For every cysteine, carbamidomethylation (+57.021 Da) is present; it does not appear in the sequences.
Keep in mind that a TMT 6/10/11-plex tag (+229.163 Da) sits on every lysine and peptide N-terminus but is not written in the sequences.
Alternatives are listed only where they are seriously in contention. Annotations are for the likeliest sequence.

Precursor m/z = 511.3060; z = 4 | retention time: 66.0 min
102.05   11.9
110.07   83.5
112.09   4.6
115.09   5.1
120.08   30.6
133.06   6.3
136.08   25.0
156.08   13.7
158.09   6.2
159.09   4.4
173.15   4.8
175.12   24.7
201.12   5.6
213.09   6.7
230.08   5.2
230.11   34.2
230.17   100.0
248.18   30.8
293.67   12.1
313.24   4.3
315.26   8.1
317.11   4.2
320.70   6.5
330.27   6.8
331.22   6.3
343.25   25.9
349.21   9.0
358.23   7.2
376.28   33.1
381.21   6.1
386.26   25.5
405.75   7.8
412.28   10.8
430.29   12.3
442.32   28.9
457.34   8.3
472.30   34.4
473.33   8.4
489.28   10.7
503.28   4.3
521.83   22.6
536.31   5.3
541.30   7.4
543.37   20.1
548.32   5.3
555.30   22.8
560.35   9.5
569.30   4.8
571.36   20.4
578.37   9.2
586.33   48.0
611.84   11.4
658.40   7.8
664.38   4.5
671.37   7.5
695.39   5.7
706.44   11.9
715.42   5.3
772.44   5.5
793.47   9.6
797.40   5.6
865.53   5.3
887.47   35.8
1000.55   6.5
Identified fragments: whole tag at 230.17; y6 at 586.33; b7 at 887.47; y7²⁺ at 472.30; b2 at 442.32; b1 at 343.25; y1 at 175.12; y8²⁺ at 521.83; b3 at 571.36; a3 at 543.37; y6²⁺ at 293.67; imm(E) at 102.05; y5 at 489.28; y9²⁺ at 578.37; a1 at 315.26; b4 at 658.40; b8 at 1000.55; y1-NH3 at 158.09; b6 at 772.44; b5 at 715.42; imm(R-NH3) at 112.09; int SGGD at 317.11
Sequence: LVESGGDLVKPGGSLR
Confidence in the match: low
Competing matches: LVESGGDLVKPGGSIR, very low
The sequence fits with Ile and with Leu.
Measured neutral mass: 2041.195 Da

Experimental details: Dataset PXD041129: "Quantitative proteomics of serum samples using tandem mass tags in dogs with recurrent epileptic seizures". In terms of species, the sample is from Canis lupus. Proteins were proteolysed with trypsin. Instrument = Q Exactive.